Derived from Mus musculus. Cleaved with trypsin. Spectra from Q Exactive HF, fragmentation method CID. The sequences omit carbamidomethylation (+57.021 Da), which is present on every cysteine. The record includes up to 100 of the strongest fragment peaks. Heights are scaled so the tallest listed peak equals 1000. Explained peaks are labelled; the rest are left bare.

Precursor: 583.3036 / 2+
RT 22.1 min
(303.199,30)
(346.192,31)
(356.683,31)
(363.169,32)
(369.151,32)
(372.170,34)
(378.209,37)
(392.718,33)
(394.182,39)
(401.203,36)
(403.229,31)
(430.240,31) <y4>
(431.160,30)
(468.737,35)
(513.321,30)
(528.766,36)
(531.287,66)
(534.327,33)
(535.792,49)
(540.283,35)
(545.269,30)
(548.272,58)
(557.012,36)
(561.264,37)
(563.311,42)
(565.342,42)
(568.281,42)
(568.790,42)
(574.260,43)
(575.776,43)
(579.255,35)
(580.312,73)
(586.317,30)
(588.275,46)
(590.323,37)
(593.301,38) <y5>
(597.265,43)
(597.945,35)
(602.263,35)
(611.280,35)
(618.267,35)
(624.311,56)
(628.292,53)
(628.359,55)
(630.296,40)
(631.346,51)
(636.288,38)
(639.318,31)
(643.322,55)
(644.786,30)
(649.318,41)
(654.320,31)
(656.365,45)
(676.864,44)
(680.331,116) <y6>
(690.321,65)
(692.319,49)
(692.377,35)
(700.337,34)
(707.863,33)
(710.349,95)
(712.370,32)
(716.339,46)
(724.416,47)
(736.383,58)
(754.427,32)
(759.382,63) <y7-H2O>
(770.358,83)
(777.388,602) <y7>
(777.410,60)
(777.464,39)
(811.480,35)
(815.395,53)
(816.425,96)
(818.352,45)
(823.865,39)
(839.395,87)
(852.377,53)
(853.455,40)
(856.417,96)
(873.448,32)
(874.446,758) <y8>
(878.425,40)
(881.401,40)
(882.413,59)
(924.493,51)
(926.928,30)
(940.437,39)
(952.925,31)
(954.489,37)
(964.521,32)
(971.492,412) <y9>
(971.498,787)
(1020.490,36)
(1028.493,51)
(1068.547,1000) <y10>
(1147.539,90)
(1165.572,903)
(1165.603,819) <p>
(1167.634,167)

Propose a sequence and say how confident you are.
PPPPPSYSPAR, 0.99

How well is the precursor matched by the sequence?
The calculated m/z equals 583.3037; accordingly, the error equals -0.1 ppm.

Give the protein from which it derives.
Heterogeneous nuclear ribonucleoprotein U-like protein 1 (Hnrnpul1, Q8VDM6), residues 714 to 724.

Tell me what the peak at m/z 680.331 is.
That's y6 at m/z 680.331, in other words the last 6 residues (SYSPAR), charge 1+.

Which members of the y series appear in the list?
y4, y5, y6, y7, y8, y9 and y10.